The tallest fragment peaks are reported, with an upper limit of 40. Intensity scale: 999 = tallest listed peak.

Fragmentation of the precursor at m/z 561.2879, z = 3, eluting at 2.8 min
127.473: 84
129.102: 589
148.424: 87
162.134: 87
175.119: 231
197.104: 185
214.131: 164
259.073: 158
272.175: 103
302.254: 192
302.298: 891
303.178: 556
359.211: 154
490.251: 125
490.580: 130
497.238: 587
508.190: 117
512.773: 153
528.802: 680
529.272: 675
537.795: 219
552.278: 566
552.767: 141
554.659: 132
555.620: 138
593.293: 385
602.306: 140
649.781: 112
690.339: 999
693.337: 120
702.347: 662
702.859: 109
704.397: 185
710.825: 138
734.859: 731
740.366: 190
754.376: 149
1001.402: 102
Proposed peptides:
#1 GRP(ox)GLP(ox)GAAGARGNDGAR (40%)
Fragment ions:
| m/z | ion |
|---|---|
| 690.339 | b15++ |
| 734.859 | y16++ |
| 303.178 | y3 |
| 593.293 | y13++ |
| 175.119 | y1 |
| 197.104 | b2-NH3 |
| 214.131 | b2 |
| 754.376 | b17++ |
| 555.620 | parent-NH3+++ |
| 490.251 | y16+++ |

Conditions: Source organism: Homo sapiens. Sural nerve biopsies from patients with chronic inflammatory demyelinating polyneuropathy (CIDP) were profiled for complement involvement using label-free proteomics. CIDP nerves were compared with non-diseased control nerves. The digestion used trypsin. The measurements used Q Exactive HF as the mass spectrometer and HCD for fragmentation.